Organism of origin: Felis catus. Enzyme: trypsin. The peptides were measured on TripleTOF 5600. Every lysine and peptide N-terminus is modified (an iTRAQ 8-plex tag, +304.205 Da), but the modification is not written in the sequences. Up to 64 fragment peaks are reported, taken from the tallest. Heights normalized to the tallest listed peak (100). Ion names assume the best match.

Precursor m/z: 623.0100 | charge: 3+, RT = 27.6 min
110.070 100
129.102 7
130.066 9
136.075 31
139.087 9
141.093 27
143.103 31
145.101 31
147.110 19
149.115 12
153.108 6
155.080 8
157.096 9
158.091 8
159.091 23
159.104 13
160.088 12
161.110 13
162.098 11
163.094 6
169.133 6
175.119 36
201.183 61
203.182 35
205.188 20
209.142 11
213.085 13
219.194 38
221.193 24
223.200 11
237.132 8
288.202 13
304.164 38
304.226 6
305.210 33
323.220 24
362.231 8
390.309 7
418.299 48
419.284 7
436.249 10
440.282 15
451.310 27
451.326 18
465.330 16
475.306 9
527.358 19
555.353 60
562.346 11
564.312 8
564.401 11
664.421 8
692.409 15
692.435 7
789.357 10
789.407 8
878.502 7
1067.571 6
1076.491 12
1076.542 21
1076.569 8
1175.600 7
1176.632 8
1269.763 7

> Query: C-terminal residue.
Arginine, symbol R.

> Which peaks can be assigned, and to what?
110.070 H immonium | 158.091 y1-17 | 159.091 W immonium | 175.119 y1 | 304.164 y2 | 305.210 tag ion | 390.309 a1 | 418.299 b1 | 527.358 a2 | 555.353 b2 | 664.421 a3 | 692.409 b3 | 878.502 b5 | 1076.542 y9 | 1175.600 y10

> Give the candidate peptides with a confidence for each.
LHHVSSLAWLDER
Reliability: 99%

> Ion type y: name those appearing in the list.
y1, y2, y9 and y10.

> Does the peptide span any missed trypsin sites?
Zero.

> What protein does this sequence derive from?
WD repeat domain 1 (WDR1, A0ABI7ZXA9), residues 576 to 588.

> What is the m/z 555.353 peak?
Ion b2 is the peak at m/z 555.353: the first 2 residues (LH), charge 1+.